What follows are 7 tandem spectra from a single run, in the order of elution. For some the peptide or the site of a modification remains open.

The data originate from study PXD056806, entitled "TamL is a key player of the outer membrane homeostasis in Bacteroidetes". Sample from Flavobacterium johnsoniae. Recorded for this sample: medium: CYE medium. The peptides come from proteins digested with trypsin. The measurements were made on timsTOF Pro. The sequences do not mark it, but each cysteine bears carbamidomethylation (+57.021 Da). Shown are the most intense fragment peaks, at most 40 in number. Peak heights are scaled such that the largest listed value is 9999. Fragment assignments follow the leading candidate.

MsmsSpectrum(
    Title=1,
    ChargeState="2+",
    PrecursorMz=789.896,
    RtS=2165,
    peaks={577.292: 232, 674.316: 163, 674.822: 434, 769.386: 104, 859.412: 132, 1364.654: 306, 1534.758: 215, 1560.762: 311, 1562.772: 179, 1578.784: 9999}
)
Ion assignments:
859.412 y(6)
1364.654 y(10)
674.316 y(10)-NH3++
1578.784 precursor
Match: TIPDRHWATYYR 60%

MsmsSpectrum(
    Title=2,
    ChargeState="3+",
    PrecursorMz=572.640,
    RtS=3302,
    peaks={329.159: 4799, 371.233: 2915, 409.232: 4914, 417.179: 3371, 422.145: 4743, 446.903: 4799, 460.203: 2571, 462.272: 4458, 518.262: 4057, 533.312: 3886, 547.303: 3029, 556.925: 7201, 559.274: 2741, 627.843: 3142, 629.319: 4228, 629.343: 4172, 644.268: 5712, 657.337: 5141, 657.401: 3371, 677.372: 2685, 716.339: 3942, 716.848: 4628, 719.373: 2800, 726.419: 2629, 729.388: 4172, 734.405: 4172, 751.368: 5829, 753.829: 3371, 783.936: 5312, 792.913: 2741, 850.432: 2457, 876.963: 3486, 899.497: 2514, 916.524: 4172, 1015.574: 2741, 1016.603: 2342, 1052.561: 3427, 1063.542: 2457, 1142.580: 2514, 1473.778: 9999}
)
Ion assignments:
462.272 y(4)
533.312 y(5) +A
409.232 y(8)++ +VGQ
916.524 y(9) +V
1015.574 y(10) +V
1473.778 y(14)
899.497 y(9)-NH3
792.913 y(15)-H2O++
Match: LESSFHVVVGQASSIR 90%
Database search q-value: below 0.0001
Organism: Flavobacterium johnsoniae

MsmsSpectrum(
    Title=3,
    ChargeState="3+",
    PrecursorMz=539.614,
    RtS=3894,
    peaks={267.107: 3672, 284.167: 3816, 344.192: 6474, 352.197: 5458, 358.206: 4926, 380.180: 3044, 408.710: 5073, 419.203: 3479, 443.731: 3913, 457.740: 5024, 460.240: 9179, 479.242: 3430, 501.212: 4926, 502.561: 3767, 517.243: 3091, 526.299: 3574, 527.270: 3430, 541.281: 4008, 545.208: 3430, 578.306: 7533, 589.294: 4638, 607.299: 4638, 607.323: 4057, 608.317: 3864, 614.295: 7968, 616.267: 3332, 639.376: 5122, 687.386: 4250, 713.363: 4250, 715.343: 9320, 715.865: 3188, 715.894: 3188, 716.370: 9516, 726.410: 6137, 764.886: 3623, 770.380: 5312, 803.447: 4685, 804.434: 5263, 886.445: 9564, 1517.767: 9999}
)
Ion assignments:
460.240 y(4)
607.299 y(5) +F
715.865 y(12)++
1517.767 y(13) +S
713.363 b(6)
589.294 y(5)-H2O
443.731 y(8)-H2O++
Match: VSFEHLTPVFPSEK 90%
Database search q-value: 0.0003
Organism: Flavobacterium johnsoniae

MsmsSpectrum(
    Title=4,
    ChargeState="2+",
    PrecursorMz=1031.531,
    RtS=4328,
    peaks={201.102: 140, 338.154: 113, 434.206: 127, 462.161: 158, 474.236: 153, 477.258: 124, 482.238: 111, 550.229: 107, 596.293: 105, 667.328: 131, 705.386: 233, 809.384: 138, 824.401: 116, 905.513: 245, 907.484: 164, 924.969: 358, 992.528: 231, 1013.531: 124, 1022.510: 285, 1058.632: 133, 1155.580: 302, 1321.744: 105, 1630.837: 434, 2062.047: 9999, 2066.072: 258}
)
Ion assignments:
705.386 y(6)
992.528 y(9) +SSI
1155.580 y(10) +Y
1630.837 y(15)
924.969 y(17)++ +FA
907.484 b(9)
1022.510 precursor-H2O++
2062.047 precursor
Match: VNFAYAGALYSSIKDSEVK 90%
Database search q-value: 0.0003

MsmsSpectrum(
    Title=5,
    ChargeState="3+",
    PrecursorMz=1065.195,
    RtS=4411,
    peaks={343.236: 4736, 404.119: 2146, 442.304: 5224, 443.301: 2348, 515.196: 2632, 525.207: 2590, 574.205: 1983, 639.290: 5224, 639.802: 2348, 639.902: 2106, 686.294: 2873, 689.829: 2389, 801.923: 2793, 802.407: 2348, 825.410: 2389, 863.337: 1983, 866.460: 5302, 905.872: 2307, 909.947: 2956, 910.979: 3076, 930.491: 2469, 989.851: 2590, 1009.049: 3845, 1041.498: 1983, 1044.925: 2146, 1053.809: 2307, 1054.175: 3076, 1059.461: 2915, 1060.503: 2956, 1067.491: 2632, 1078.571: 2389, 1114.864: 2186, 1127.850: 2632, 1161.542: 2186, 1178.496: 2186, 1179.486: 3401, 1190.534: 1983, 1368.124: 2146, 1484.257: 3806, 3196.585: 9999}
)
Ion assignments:
343.236 y(3) +PVK
442.304 y(4) +V
1078.571 y(10)
801.923 y(15)++
863.337 b(8)
1178.496 b(11) +TTI
Match: SVDCEANSTTIVVSQPENALTGDYTVVPVK 60%

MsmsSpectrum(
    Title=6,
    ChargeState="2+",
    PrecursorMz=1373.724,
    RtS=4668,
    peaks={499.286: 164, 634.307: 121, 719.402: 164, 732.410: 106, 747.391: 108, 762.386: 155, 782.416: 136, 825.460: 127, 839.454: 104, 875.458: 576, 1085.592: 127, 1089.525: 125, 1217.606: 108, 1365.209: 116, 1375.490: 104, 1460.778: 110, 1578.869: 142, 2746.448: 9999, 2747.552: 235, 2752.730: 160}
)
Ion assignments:
1460.778 y(13)
1085.592 y(20)++
747.391 b(8)
875.458 b(9) +Q
1578.869 b(16)-NH3
1365.209 precursor-NH3++
2746.448 precursor
Match: SGFTAIGLQPNSLPVIDNQSQVSFVK 60%

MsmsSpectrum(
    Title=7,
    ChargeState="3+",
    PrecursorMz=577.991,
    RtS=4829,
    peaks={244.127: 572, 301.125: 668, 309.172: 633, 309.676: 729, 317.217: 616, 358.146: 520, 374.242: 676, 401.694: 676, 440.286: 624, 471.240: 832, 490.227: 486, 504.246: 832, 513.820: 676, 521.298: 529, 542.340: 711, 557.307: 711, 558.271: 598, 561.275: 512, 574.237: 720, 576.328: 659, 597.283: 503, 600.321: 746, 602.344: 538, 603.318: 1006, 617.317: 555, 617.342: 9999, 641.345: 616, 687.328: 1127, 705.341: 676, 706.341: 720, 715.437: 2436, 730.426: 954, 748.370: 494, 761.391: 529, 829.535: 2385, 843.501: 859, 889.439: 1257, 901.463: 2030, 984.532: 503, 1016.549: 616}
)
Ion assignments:
617.342 y(5)
309.172 y(5)++
730.426 y(6) +L
843.501 y(7) +L
504.246 b(5)
603.318 b(6) +V
761.391 b(8) +AS
889.439 b(9) +Q
600.321 y(5)-NH3
521.298 y(9)-NH3++
984.532 b(10)-H2O
Match: IGFGEVASQLLPPFTR 90%
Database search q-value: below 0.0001
Organism: Flavobacterium johnsoniae
Further peaks fit a co-eluting peptide: HYGFSLPVILIDGGLK [z=3] - y(3) 317.217, y(4) 374.242, b(6) 705.341, y(7) 715.437, b(8) 901.463